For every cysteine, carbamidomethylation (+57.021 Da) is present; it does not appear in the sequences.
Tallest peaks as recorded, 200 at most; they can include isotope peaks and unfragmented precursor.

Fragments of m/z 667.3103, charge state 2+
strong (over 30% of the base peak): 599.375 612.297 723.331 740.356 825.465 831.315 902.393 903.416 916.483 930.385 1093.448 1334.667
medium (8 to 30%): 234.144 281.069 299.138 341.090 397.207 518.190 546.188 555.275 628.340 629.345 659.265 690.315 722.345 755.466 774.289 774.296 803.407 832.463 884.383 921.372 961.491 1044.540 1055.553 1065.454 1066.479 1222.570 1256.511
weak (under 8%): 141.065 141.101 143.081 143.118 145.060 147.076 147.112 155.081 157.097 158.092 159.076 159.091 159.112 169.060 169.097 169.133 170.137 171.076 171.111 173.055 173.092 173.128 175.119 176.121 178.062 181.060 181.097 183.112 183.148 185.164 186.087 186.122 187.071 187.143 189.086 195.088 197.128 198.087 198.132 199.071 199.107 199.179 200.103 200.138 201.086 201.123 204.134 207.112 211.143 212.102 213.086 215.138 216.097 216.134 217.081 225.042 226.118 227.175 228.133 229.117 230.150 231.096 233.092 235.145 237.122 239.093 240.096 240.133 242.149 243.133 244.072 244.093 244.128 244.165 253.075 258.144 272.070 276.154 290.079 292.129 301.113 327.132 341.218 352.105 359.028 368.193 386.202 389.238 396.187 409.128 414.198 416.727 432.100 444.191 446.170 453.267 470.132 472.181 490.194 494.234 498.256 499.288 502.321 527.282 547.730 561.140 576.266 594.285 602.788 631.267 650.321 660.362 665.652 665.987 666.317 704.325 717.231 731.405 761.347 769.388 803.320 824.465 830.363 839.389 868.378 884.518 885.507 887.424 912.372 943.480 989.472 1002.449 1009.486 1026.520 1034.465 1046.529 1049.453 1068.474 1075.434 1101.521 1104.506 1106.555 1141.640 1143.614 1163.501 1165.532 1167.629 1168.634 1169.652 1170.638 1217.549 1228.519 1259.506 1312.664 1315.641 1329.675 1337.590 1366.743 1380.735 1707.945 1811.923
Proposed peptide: ECCEK[Formyl]PLLEK (0.40)
Neutral mass: 1332.606 Da
Peaks accounted for: y1 at 147.112, y2-H2O at 258.144, b2-H2O at 272.070, y2 at 276.154, b2 at 290.079, y3 at 389.238, b3-H2O at 432.100, y4 at 502.321, b4-H2O at 561.140, y5 at 599.375, y9++ at 602.788, b5-H2O at 717.231, y6 at 755.466, y8-H2O at 1026.520, y8 at 1044.540

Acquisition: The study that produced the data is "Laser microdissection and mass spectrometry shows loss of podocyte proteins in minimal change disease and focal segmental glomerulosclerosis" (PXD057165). Source organism: Homo sapiens. The sample: material: kidney glomeruli (laser-microdissected, FFPE biopsy); clinical group: membranous nephropathy. Proteolysis was carried out with trypsin. MS used: Q Exactive.